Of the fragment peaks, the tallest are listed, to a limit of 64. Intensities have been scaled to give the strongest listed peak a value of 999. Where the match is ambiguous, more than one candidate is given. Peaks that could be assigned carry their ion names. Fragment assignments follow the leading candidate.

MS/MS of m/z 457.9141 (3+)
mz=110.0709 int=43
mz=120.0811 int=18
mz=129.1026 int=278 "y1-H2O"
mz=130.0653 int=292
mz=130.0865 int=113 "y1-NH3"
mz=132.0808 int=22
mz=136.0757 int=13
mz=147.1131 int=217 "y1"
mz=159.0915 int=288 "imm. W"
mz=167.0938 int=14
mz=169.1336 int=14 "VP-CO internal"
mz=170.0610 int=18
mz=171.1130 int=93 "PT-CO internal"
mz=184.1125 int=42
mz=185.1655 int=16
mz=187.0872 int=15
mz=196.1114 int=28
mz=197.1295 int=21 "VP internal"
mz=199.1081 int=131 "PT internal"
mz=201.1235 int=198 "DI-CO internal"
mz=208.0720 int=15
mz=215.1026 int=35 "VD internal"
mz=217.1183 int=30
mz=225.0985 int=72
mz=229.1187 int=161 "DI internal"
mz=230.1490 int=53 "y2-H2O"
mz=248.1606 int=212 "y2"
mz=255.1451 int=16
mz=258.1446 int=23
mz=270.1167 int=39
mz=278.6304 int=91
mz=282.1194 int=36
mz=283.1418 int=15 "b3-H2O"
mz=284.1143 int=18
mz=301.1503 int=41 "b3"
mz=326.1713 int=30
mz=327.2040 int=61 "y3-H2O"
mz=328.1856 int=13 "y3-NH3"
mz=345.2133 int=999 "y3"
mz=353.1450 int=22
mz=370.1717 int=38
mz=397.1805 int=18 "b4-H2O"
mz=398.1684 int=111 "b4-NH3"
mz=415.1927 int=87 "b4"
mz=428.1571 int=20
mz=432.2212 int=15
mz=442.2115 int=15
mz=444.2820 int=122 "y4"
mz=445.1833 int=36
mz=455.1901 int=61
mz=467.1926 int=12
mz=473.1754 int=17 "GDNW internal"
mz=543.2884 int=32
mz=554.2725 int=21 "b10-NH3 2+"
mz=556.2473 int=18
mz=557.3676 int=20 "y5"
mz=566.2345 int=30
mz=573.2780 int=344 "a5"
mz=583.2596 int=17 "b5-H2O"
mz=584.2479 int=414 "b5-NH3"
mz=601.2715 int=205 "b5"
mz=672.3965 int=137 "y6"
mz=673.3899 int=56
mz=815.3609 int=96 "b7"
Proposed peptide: KGDNWVDIVPTK
Estimated probability: 0.99
PTMs: none; Elemental formula: C62H98N16O19; Calculated mass: 1370.7194 Da; Precursor mass error: +0.8 ppm; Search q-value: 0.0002; Observed mass: 1370.720 Da; Order not fixed by the main ion series: K1-D3

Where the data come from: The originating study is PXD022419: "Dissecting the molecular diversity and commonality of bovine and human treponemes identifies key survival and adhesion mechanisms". Sample conditions: organism: Treponema pedis; material: cell pellet. Peptides were produced with trypsin as the protease. Note that the instrument was Q Exactive.